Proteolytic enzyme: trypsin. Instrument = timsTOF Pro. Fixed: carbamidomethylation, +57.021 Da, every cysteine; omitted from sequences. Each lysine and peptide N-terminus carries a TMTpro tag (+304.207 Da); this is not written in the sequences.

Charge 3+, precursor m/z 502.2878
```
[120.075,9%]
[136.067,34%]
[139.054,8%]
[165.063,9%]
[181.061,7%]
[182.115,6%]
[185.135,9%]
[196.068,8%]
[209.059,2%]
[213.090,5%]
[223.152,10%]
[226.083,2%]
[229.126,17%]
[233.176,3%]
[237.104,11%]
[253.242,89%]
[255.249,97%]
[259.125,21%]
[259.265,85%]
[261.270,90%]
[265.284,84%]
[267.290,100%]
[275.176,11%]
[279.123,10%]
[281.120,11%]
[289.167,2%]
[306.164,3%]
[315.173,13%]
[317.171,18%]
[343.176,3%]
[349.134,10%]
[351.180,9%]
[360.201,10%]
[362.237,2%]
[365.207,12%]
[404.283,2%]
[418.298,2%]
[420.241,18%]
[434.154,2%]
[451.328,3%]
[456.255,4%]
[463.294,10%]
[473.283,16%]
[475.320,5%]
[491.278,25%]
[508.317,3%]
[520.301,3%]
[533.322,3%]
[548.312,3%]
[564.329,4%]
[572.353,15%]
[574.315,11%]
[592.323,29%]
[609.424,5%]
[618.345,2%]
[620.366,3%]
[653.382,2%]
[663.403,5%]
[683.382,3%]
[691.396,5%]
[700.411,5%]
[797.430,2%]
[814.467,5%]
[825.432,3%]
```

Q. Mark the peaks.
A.
ion	m/z
y(2)	289.167
y(3)	360.201
y(4)	473.283
y(5)	572.353
y(6)	700.411
y(7)	814.467
b(1)	420.241
b(2)	491.278
b(3)	592.323
b(4)	691.396
y(3)-17	343.176
y(4)-17	456.255
y(6)-17	683.382
y(7)-17	797.430
b(3)-18	574.315
a(3)	564.329
a(4)	663.403

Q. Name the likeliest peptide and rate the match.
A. DATVNQVLANR - very likely

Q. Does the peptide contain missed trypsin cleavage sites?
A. No, none.

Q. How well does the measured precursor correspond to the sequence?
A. The theoretical m/z is 502.2849, which gives an error of +5.7 ppm.

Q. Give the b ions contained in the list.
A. b1, b2, b3 and b4.